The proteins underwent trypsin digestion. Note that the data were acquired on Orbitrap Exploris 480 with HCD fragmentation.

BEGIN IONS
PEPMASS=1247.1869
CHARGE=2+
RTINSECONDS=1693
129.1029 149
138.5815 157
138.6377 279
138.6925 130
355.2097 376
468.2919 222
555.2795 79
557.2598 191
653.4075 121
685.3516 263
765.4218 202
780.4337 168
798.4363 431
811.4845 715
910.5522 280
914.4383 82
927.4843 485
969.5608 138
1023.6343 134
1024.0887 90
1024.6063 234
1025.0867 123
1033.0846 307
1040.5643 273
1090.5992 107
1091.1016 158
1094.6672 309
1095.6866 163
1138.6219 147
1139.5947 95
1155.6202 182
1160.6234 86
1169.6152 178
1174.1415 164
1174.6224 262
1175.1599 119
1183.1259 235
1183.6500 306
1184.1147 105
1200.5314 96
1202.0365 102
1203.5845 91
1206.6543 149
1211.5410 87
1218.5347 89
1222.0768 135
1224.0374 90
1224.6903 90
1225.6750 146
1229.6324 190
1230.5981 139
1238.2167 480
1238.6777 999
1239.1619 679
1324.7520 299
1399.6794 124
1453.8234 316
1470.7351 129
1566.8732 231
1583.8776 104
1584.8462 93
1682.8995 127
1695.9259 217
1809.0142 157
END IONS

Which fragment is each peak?
355.21 (y3), 468.29 (y4), 653.41 (y6), 811.48 (y8), 910.55 (y9), 1023.63 (y10), 1094.67 (y11), 1324.75 (y13), 1453.82 (y14), 1566.87 (y15), 1695.93 (y16), 1809.01 (y17), 1033.08 (y19++), 1090.60 (y20++), 557.26 (b5), 685.35 (b6), 798.44 (b7), 927.48 (b8), 1040.56 (b9), 1169.62 (b10), 1399.68 (b12), 1470.74 (b13), 1682.90 (b15), 1138.62 (b21++), 1174.14 (b22++), 129.10 (y1-H2O), 1024.09 (y19-H2O++), 780.43 (b7-H2O), 1238.68 (p-NH3++), 1091.10 (y20++ isotope)

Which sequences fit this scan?
  LAEDQKLELETEALVGTGKIHAK | 99%

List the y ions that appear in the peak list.
y3, y4, y6, y8, y9, y10, y11, y13, y14, y15, y16, y17, y19 and y20.

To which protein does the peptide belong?
DNA-directed RNA polymerase subunit Rpo3 (rpoD, Q6LXM8, Methanococcus maripaludis), residues 99 to 121.

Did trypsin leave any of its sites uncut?
Cleavage did not occur after K6 and K19; the total is 2.